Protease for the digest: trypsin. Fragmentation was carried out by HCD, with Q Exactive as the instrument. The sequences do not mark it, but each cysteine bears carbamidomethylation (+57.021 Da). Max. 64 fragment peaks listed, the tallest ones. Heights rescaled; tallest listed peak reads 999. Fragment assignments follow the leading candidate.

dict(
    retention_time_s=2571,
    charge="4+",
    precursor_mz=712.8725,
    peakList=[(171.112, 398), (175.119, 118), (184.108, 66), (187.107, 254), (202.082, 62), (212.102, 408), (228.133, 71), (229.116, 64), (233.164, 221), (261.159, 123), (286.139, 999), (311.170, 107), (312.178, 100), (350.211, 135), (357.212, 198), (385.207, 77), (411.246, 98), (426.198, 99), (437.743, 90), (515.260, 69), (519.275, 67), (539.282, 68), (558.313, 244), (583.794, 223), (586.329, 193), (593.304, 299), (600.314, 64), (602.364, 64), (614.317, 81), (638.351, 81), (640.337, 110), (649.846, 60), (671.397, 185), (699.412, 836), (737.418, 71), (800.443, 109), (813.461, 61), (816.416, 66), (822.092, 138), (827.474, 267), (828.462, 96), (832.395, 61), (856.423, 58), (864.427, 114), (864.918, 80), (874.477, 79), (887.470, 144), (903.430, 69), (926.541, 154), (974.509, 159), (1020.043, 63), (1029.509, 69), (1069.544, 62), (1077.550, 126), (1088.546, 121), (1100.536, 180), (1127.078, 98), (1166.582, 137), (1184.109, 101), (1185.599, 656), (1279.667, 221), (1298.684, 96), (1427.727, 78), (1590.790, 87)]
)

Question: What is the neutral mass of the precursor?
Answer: A neutral mass of 2847.461 Da follows from (m/z − 1.00728) × 4.

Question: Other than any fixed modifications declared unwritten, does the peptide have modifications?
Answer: No modification to report.

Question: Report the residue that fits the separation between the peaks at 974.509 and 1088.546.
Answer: The distance between the peaks is 114.037, which fits the residue mass of asparagine (N), 114.043.

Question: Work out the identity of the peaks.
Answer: 171.112 b2 | 175.119 y1 | 184.108 internal PN-CO | 202.082 internal NS | 212.102 internal PN | 229.116 internal LD | 233.164 internal IF-CO | 261.159 internal IF | 286.139 b3 | 311.170 internal VPN | 312.178 y2 | 357.212 a4 | 385.207 b4 | 411.246 y3 | 426.198 internal DVPN | 539.282 internal PNVDL | 558.313 y4 | 593.304 y10 2+ | 638.351 internal PNVDLV | 649.846 y11 2+ | 671.397 y5 | 800.443 y6 | 822.092 y21 3+ | 864.427 y14 2+ | 887.470 y7 | 974.509 y8 | 1020.043 y17 2+ | 1077.550 y18 2+ | 1088.546 y9 | 1127.078 y19 2+ | 1184.109 y20 2+ | 1185.599 y10 | 1298.684 y11 | 1427.727 y12 | 1590.790 y13

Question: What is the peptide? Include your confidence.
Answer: GLDVPNVDLVVHYELPNSSEIFVHR, confident